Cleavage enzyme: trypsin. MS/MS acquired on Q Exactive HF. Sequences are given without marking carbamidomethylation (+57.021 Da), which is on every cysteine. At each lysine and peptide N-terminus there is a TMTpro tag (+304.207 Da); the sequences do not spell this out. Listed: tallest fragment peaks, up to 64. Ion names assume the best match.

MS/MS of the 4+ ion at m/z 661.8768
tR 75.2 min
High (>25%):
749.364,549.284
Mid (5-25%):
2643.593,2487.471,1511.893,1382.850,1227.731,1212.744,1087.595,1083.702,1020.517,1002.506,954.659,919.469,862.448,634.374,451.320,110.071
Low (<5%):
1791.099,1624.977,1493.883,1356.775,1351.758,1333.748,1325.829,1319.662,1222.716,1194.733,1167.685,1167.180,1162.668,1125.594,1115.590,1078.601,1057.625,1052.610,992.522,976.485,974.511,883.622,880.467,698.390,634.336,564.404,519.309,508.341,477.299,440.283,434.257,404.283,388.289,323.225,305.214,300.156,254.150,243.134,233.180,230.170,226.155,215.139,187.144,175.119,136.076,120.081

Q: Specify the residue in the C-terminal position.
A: Lysine, K.

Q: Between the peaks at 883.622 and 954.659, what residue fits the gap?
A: Observed 71.037, residue mass 71.037, matched to alanine (A).

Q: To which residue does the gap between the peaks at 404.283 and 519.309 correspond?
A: That is a gap of 115.026, so it matches aspartate (D) (residue mass 115.027).

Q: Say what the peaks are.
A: int. TI-28 at 187.14 | int. TI at 215.14 | int. IE at 243.13 | int. IEG at 300.16 | tag ion at 305.21 | b1 at 404.28 | y1 at 451.32 | b2 at 519.31 | b3 at 634.34 | b4 at 749.36 | b5 at 862.45 | y2 at 883.62 | b6 at 919.47 | y3 at 954.66 | a7 at 992.52 | b7-18 at 1002.51 | b7 at 1020.52 | y4 at 1083.70 | b8-18 at 1115.59 | y5-18 at 1194.73 | y5 at 1212.74 | b10 at 1319.66 | y6 at 1325.83 | y7 at 1382.85 | y8-18 at 1493.88 | y8 at 1511.89 | y9 at 1624.98

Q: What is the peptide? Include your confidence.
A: VDDDLGTIEGLEEAKK
Conf.: 99%

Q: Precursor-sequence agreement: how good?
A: The calculated m/z is 661.8770, so the error is -0.3 ppm.

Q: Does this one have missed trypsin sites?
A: The sequence shows 1: after K15.

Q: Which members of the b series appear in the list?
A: b1, b2, b3, b4, b5, b6, b7 and b10.